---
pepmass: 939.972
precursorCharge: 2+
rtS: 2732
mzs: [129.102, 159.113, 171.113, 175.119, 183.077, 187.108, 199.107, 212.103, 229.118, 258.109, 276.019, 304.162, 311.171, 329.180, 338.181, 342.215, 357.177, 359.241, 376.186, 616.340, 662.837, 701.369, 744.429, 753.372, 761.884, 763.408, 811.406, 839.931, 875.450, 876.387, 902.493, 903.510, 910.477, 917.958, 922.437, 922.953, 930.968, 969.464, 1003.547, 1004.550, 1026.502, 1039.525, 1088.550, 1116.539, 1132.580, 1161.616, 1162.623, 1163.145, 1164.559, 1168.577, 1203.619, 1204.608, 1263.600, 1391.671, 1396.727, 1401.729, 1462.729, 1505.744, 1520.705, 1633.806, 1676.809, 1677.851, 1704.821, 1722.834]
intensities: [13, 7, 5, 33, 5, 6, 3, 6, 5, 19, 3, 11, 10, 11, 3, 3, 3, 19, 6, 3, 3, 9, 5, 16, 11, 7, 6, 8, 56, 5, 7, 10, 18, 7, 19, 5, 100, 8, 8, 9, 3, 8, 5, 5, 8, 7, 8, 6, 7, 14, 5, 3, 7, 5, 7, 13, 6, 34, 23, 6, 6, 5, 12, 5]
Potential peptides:
1. EAGVPTREEFFGAELAR	very strong
Molecular formula: C83H127N23O27
Explained intensity: 64%
Bonds covered: 14 of 16
Organism: Frankia alni
Ion assignments: 171.11 is int. PT-CO; 175.12 is y1; 183.08 is b2-H2O; 199.11 is int. PT; 258.11 is b3; 329.18 is a4; 342.22 is y3-NH3; 357.18 is b4; 359.24 is y3; 616.34 is y6; 662.84 is y11 2+; 753.37 is y13-NH3 2+; 761.88 is y13 2+; 763.41 is y7; 839.93 is y15 2+; 875.45 is y16 2+; 910.48 is y8; 930.97 is parent-H2O 2+; 969.46 is b9; 1039.53 is y9; 1116.54 is b10; 1168.58 is y10; 1263.60 is b11; 1391.67 is b13; 1505.74 is y13-NH3; 1520.71 is b14; 1633.81 is b15; 1704.82 is b16

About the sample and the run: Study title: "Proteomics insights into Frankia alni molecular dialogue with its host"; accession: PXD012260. The sample was taken from Frankia alni ACN14a. Experimental condition: strain: ACN14a. Proteolytic enzyme: trypsin. Tandem mass spectra were obtained on Q Exactive.